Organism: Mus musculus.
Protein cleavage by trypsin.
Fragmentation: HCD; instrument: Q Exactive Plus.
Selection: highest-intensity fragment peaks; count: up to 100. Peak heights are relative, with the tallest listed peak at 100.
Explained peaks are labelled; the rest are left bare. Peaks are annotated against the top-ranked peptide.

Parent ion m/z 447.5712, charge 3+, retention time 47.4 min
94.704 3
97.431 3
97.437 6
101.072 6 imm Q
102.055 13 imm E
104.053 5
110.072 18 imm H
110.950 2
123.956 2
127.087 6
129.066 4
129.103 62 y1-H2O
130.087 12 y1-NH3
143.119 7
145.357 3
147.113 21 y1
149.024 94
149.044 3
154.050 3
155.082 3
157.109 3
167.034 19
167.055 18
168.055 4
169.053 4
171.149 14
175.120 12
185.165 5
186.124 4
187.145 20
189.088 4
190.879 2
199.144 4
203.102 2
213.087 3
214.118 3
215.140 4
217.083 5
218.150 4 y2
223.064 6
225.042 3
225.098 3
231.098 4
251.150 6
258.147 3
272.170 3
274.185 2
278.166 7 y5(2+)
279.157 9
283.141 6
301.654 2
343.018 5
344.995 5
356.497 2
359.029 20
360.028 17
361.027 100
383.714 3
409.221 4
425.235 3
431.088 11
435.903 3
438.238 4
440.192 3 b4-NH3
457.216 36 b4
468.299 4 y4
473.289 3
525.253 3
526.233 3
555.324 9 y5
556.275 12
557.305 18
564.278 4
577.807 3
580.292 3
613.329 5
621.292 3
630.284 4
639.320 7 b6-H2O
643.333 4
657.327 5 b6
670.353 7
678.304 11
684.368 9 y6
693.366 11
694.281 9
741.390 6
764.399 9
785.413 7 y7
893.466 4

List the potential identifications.
RQGDVTESHLAK
P(correct): 0.99
Could also be: none close